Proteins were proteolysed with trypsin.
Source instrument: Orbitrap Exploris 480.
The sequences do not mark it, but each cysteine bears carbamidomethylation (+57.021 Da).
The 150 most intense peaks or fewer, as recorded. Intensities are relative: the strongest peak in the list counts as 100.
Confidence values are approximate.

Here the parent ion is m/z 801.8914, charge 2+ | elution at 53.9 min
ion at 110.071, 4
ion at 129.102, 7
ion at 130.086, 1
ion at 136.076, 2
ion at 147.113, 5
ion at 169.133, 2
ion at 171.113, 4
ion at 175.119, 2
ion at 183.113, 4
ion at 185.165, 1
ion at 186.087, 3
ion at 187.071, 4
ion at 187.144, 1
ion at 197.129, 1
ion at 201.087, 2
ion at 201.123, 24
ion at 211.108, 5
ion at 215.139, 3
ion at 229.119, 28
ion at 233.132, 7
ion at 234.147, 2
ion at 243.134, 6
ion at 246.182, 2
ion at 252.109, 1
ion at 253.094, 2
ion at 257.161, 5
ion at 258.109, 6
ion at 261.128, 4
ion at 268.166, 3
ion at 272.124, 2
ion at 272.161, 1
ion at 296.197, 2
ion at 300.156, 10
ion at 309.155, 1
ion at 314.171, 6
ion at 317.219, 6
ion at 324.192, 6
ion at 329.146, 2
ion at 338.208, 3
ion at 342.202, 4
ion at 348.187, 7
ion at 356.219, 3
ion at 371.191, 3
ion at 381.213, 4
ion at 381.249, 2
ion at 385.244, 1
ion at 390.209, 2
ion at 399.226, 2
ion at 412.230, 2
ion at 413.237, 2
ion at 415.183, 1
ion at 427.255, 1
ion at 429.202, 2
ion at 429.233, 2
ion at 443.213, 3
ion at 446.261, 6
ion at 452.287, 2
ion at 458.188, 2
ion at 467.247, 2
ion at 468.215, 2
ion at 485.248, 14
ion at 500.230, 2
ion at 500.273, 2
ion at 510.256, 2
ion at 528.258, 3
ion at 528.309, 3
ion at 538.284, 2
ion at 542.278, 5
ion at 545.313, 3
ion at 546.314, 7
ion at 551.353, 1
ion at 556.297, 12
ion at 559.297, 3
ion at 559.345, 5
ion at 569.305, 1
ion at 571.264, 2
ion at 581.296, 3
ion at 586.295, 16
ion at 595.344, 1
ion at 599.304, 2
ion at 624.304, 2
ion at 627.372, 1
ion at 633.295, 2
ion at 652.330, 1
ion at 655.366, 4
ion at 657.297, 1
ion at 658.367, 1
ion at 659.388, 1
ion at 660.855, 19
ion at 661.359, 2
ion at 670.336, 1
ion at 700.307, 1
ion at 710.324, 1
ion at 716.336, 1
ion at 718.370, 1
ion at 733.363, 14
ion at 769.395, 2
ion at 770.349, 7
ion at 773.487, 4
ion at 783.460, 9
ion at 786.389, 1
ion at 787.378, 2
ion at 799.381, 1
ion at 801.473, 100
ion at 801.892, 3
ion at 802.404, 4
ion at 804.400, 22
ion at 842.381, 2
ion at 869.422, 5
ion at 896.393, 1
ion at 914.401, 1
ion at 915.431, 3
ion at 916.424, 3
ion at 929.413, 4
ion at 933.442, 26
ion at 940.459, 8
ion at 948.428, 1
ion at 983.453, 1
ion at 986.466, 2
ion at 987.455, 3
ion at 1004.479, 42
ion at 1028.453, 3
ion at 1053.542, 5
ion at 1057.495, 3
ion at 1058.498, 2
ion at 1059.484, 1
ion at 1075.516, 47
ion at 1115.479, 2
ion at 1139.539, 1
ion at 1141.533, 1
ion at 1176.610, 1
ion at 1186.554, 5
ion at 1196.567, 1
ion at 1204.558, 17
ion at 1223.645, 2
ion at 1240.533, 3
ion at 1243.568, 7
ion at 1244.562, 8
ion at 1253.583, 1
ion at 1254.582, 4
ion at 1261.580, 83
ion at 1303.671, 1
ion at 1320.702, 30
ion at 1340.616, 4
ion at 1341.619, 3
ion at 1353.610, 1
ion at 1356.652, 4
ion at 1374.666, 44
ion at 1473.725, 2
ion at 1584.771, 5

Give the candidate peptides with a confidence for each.
EVIGEAAEAFTHNSK
Est. probability: 99%
Alternatives: none

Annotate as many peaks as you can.
y1	147.11
y2	234.15
y3	348.19
y4	485.25
y5	586.30
y6	733.36
y7	804.40
y8	933.44
y9	1004.48
y10	1075.52
y11	1204.56
y12	1261.58
y13	1374.67
y14	1473.73
b2	229.12
b3	342.20
b4	399.23
b6	599.30
b7	670.34
b8	799.38
y1-H2O	129.10
y1-NH3	130.09
y4-NH3	468.22
y6-NH3	716.34
y7-H2O	786.39
y7-NH3	787.38
y8-H2O	915.43
y9-H2O	986.47
y9-NH3	987.46
y11-H2O	1186.55
y12-H2O	1243.57
y12-NH3	1244.56
y13-H2O	1356.65
b2-H2O	211.11
b3-H2O	324.19
b4-H2O	381.21
b5-H2O	510.26
b6-H2O	581.30
b7-H2O	652.33
a2	201.12
p^2	801.89
int(IG)	171.11
int(GE)	187.07
int(EA)	201.09
int(HN)	252.11
int(GEA)	258.11
int(EAA)	272.12
int(IGE)	300.16
int(GEAA)	329.15
int(IGEA)	371.19
imm(H)	110.07